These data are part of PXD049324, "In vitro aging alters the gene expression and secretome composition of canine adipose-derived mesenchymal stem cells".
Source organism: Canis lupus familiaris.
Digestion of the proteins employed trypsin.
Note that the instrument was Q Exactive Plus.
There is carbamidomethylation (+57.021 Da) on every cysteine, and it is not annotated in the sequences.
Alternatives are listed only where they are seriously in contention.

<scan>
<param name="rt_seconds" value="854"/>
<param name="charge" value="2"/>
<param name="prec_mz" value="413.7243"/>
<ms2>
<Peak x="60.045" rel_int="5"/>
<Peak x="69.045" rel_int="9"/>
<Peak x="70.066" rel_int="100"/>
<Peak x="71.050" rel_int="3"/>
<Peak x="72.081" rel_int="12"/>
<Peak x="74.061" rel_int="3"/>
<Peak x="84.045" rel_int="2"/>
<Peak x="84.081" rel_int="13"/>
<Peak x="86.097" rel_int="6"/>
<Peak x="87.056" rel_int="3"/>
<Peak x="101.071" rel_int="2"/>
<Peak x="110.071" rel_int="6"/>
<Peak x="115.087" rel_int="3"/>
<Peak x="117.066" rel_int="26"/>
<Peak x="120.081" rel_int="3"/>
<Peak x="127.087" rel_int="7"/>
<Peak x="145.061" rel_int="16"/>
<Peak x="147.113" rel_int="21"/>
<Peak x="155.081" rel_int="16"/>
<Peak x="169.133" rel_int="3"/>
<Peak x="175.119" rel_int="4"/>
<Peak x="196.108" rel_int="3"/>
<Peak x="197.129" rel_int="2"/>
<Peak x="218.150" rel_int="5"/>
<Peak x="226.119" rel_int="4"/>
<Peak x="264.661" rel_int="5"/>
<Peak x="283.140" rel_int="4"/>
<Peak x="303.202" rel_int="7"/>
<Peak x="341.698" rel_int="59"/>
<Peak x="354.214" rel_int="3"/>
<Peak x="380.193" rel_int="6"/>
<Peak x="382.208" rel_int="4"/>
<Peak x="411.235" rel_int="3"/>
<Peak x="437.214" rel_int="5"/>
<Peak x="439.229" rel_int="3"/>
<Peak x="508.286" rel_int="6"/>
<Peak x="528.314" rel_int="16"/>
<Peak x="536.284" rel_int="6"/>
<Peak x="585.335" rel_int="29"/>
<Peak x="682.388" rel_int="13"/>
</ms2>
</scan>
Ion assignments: 70.066 imm. P; 341.698 y(7)^2; 585.335 y(6); 117.066 a(2); 147.113 y(1); 145.061 b(2); 528.314 y(5); 155.081 internal PG; 682.388 y(7); 84.081 imm. K-17; 72.081 imm. V; 127.087 internal PG-28; 303.202 y(3); 536.284 internal PGPQGV; 380.193 internal PGPQ; 437.214 internal PGPQG; 264.661 y(5)^2; 60.045 imm. S; 382.208 internal PQGV; 283.140 internal GPQ; 226.119 internal PQ; 84.045 imm. Q-17; 101.071 imm. Q
Top candidate: GSPGPQGVK [0.99]
Monoisotopic mass: 825.4345 Da
Precursor mass error: -0.5 ppm
Intensity explained: 85%
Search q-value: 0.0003
From protein: Collagen type III alpha 1 chain (COL3A1, A0A8C0MYN9)
Organism: Canis lupus
Neutral mass: 825.434 Da
Stretches of unproven order: G1-S2, P5-Q6, G7-V8